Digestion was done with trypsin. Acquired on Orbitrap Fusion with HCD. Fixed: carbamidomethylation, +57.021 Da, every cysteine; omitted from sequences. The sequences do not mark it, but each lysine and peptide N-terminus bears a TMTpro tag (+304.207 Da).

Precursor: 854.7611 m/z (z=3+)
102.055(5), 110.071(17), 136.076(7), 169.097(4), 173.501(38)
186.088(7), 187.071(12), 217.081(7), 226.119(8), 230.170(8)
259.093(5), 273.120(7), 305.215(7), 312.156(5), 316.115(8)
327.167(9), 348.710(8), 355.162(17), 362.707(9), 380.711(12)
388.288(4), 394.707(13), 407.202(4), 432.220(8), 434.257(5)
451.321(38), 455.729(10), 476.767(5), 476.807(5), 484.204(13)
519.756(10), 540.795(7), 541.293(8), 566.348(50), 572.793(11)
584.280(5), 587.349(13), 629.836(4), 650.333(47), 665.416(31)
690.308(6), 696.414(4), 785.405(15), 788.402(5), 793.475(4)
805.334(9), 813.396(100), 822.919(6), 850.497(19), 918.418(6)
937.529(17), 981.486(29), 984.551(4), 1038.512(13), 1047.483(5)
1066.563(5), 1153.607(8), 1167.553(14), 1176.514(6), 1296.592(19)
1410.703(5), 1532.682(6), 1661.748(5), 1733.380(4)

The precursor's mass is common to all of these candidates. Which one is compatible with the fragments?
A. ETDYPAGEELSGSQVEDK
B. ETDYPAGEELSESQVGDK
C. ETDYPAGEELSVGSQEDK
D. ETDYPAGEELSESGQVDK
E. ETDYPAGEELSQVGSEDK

D; ETDYPAGEELSESGQVDK. Matched b and y fragment ions: 11 for A, 13 for B, 11 for C, 15 for D and 11 for E.

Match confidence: 99%
Fragment annotation:
102.055,immonium E
136.076,immonium Y
169.097,PA internal
186.088,GQ internal
187.071,GE internal
217.081,TD internal
226.119,PAG internal
259.093,EE internal
273.120,SGQ internal
305.215,cleaved tag
316.115,GEE internal
355.162,PAGE internal
434.257,b1
451.321,y1
484.204,PAGEE internal
566.348,y2
650.333,b3
665.416,y3
785.405,a4
793.475,y4
813.396,b4
850.497,y5
937.529,y6
981.486,b6
1038.512,b7
1066.563,y7
1153.607,y8
1167.553,b8
1296.592,b9